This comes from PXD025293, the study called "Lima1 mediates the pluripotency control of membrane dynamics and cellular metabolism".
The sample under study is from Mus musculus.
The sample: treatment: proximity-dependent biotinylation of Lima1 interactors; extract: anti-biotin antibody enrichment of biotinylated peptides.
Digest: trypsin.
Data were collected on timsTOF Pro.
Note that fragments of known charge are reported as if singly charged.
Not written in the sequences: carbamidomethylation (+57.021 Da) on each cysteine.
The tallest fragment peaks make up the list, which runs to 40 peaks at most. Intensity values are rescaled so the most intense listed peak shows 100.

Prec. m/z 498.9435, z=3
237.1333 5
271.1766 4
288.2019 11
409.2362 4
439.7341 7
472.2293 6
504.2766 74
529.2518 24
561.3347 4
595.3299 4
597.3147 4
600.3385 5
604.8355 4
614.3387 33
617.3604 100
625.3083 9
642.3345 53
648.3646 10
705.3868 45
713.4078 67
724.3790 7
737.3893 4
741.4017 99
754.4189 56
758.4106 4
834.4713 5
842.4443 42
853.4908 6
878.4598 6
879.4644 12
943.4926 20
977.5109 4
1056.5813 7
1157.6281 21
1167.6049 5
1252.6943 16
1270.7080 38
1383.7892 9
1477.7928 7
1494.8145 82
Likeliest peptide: RWEGLVHISELR (99%)
Error: -1.1 ppm
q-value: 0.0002
Organism: Mus musculus
Neutral mass: 1493.809 Da
Residues the ladder does not order: R1-E3, S9-E10, L11-R12
Ion assignments: {"288.2019": "y2", "504.2766": "y4", "617.3604": "y5", "754.4189": "y6", "853.4908": "y7", "472.2293": "b3", "529.2518": "b4", "642.3345": "b5", "741.4017": "b6", "878.4598": "b7", "439.7341": "b7++", "271.1766": "y2-NH3", "600.3385": "y5-NH3", "737.3893": "y6-NH3", "625.3083": "b5-NH3", "724.3790": "b6-NH3", "614.3387": "a5", "713.4078": "a6", "1494.8145": "prec", "237.1333": "int. VH"}